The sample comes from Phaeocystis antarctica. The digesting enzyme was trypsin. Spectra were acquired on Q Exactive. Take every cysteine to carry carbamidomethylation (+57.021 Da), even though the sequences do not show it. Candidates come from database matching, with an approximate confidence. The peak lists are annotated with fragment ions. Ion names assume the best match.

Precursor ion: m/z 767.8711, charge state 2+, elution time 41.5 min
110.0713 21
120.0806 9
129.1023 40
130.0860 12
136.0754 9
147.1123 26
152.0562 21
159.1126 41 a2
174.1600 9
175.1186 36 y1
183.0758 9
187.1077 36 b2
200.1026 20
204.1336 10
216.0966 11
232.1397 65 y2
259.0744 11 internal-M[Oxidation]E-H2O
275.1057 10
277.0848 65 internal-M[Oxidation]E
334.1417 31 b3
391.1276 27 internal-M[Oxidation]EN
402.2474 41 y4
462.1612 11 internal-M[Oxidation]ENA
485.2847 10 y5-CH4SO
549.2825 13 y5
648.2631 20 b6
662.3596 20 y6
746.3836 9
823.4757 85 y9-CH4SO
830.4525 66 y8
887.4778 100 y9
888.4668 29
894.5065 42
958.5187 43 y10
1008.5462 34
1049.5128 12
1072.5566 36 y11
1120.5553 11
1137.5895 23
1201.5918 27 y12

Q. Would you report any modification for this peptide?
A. Yes. To report: oxidation on M3 and oxidation on M11.

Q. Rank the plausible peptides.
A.
- SVM[Oxidation]ENAGPALM[Oxidation]GIGR 99%